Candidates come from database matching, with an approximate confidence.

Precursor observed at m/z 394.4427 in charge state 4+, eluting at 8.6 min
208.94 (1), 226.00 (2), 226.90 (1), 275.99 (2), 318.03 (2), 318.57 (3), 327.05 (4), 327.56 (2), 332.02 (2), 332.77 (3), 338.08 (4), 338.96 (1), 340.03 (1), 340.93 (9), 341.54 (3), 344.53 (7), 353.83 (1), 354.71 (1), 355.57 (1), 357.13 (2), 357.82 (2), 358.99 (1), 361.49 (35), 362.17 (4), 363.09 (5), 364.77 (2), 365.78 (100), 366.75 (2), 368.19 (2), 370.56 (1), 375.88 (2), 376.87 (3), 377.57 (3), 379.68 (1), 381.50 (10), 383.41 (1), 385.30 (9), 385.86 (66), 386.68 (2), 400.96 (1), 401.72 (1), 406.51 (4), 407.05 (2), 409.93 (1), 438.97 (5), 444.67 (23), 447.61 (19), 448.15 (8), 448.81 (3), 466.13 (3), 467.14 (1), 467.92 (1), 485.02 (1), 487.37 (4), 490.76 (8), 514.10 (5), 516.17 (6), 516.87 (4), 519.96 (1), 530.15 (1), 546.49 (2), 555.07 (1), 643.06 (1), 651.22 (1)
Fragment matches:
| m/z | ion |
|---|---|
| 338.08 | y2 +YR |
| 466.13 | y3 +Q |
| 447.61 | y7^2+ |
| 444.67 | y10^3+ +NWH |
| 340.93 | b5^2+ or b3-17 |
| 381.50 | y6-18^2+ or y6-17^2+ |
Putative IDs:
* DKNWHDKGQQYR	highly likely, 90%
PTMs: none | Calculated mass: 1573.7386 Da | Intensity explained: 16% | Observed mass: 1573.742 Da | Stretches of unproven order: D1-K2, N3-H5, D6-Q9, Y11-R12

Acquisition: This one is from Homo sapiens. Proteins were proteolysed with trypsin. Run on LTQ Orbitrap Velos. Fragments were measured at unit resolution, so match them within 0.5 m/z.